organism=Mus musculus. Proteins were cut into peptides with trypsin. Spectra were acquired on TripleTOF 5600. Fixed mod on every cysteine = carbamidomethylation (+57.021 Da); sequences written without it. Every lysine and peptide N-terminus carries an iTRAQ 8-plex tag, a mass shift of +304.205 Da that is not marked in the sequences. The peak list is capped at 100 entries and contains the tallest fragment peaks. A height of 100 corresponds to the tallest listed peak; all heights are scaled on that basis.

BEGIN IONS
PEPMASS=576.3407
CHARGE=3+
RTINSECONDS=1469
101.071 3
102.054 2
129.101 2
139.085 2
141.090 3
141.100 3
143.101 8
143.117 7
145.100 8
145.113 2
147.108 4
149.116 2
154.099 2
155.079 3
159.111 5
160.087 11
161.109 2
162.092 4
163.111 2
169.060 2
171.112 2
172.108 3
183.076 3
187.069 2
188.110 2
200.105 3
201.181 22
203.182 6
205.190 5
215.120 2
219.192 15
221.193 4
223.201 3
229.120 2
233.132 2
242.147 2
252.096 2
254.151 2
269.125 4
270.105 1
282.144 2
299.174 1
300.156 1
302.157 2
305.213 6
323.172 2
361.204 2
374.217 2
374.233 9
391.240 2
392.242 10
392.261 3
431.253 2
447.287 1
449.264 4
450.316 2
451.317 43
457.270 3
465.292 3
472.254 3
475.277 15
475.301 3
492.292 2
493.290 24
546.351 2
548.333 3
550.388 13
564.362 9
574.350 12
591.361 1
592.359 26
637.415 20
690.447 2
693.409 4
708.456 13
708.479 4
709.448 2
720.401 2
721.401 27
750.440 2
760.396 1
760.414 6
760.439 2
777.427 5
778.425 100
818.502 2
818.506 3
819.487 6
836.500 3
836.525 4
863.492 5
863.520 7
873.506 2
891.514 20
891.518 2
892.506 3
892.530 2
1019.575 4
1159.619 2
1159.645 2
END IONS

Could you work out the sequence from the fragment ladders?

The precursor has m/z 576.3407 and charge 3+, which gives a neutral mass of 1726.000 Da.

Series: y; read from: C-terminus; start: water plus a proton (19.018):
y1 451.317: +432.299 = K(+304.21)
y2 550.388: +99.071 = V
y3 637.415: +87.027 = S
y4 708.456: +71.041 = A
y5 836.525: +128.069 = Q
MH+ exceeds the last y ion by 890.48, corresponding to an unread stretch

b ladder (N-terminus first), start = proton (1.007):
b1 392.242: +391.235 = S with the terminal +304.21
b2 493.290: +101.048 = T
b3 592.359: +99.069 = V
b4 721.401: +129.042 = E
b5 778.425: +57.024 = G
b6 891.514: +113.089 = L/I
b7 1019.575: +128.061 = Q

Peptide matched to the spectrum: STVEGIQASVK, computed mass 1726.009 Da. Note that the steps do not separate L from I.

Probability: 0.99
Annotation: 451.317 -> y1 | 550.388 -> y2 | 637.415 -> y3 | 708.456 -> y4 | 836.525 -> y5 | 475.301 -> y6++ | 392.242 -> b1 | 493.290 -> b2 | 592.359 -> b3 | 721.401 -> b4 | 778.425 -> b5 | 891.514 -> b6 | 1019.575 -> b7 | 690.447 -> y4-H2O | 818.502 -> y5-H2O | 819.487 -> y5-NH3 | 475.277 -> b2-H2O | 574.350 -> b3-H2O | 760.414 -> b5-H2O | 873.506 -> b6-H2O | 1159.619 -> b9-H2O | 465.292 -> a2 | 564.362 -> a3 | 693.409 -> a4 | 143.117 -> internal GI-CO | 169.060 -> internal EG-H2O | 171.112 -> internal GI | 172.108 -> internal QA-CO | 187.069 -> internal EG | 200.105 -> internal QA | 229.120 -> internal VE | 282.144 -> internal EGI-H2O | 300.156 -> internal EGI | 101.071 -> immonium Q | 102.054 -> immonium E | 305.213 -> cleaved tag